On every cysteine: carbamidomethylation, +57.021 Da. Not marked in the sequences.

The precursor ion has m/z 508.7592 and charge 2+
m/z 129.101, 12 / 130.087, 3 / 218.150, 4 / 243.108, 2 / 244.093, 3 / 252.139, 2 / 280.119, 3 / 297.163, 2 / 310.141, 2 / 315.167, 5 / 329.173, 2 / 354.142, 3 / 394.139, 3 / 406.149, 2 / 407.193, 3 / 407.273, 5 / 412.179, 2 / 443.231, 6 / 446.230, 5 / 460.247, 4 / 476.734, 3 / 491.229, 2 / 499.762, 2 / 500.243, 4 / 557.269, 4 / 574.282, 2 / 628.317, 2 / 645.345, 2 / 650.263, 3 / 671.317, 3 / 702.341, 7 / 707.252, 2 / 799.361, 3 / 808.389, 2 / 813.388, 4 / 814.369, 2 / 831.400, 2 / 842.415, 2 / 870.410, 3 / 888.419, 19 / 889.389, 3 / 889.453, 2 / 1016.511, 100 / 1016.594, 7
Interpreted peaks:
218.150,y2 +AK
460.247,y4 +NQ
702.341,y7 +GGQ
831.400,y8 +E
888.419,y9 +G
315.167,b3 +KGE
557.269,b6 +GGQ
671.317,b7 +N
799.361,b8 +Q
870.410,b9 +A
129.101,y1-H2O
130.087,y1-NH3
443.231,y4-NH3
628.317,y6-NH3
813.388,y8-H2O
814.369,y8-NH3
407.193,y8-H2O^2
412.179,b5-NH3
842.415,a9
499.762,parent-H2O^2
500.243,parent-NH3^2
1016.511,parent
243.108,int GGQ
244.093,int GEG
Best match: KGEGGQNQAK
P(correct): 0.98
Calculated mass: 1015.5047 Da
Precursor error: -0.8 ppm
Matched intensity: 77%
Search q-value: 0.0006
From protein: Ribosome-binding protein 1 (Rrbp1, Q99PL5)
Protein's organism: Mus musculus
Observed mass: 1015.504 Da
Stretches of unproven order: G4-Q6

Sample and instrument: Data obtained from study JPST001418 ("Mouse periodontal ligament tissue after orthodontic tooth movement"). The sample was obtained from Mus musculus. The study profiles the extracellular matrix proteome of mouse molar periodontal ligament and how it changes under mechanical loading. Orthodontic tooth movement was induced with a coil spring for 14 days, the contralateral molar served as control, and the mesial (compression) and distal (tension) sides of the ligament were laser-microdissected and analysed separately. Sample conditions: strain: C57BL/6J; material: periodontal ligament, distal side (tension); treatment: none (contralateral control molar); time: 14 days. Digestion enzyme: trypsin. Instrument of acquisition: TripleTOF 5600.